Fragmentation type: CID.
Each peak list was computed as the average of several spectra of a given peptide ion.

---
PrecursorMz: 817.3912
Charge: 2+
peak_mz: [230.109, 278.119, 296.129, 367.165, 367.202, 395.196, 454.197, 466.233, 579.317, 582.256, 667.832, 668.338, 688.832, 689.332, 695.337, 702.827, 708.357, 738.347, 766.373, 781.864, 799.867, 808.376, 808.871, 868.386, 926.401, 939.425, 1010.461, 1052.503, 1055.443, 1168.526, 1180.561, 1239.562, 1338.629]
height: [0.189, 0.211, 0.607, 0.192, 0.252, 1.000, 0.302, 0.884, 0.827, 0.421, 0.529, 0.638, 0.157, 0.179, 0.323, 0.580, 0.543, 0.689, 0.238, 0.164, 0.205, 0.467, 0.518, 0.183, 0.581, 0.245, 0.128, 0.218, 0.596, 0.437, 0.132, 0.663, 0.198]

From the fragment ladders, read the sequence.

At charge 2+, a precursor m/z of 817.3912 gives a neutral mass of 1632.768 Da.

For the y series, read from the C-terminus and start from water plus a proton (19.018):
y2 230.109: +211.091 = a gap consistent with N + P
y3 367.165: +137.056 = H
y4 454.197: +87.032 = S
y5 582.256: +128.059 = Q
y6 695.337: +113.081 = L/I
y7 766.373: +71.036 = A
y(n) 926.401: +160.028 = a gap consistent with C + G
y(n) 1055.443: +129.042 = E
y(n) 1168.526: +113.083 = L/I
y(n) 1239.562: +71.036 = A
y(n) 1338.629: +99.067 = V
From the end of the y ladder to the whole peptide (MH+): 295.15 = residues left unassigned

b ladder as read from the N-terminus, with a proton (1.007) as the base:
b(n) 296.129: +295.122 = residues left unassigned
b(n) 395.196: +99.067 = V
b(n) 466.233: +71.037 = A
b(n) 579.317: +113.084 = L/I
b(n) 708.357: +129.040 = E
b(n) 868.386: +160.029 = a gap consistent with C + G
b(n) 939.425: +71.039 = A
b(n) 1052.503: +113.078 = L/I
b(n) 1180.561: +128.058 = Q

Putting the steps together: [295.122]VALE[160.029]ALQSH[211.091]. This is not a full sequence. Any L could be I.

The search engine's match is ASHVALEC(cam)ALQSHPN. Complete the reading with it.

295.122 Da is ASH, whose residues add up to 295.128.
160.029 Da is C(cam), whose residues add up to 160.031.
211.091 Da is PN, whose residues add up to 211.096.
The whole peptide comes to 1632.768 Da, against 1632.768 measured.

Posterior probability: 99%
Fragment assignments:
* 230.109 = y2
* 278.119 = b3-H2O
* 296.129 = b3
* 367.165 = y3
* 367.202 = a4
* 395.196 = b4
* 454.197 = y4
* 466.233 = b5
* 579.317 = b6
* 582.256 = y5
* 695.337 = y6
* 702.827 = b13²⁺
* 708.357 = b7
* 738.347 = y13²⁺
* 766.373 = y7
* 781.864 = y14²⁺
* 808.376 = precursor-H2O²⁺
* 808.871 = precursor-NH3²⁺
* 868.386 = b8
* 926.401 = y8
* 939.425 = b9
* 1052.503 = b10
* 1055.443 = y9
* 1168.526 = y10
* 1180.561 = b11
* 1239.562 = y11
* 1338.629 = y12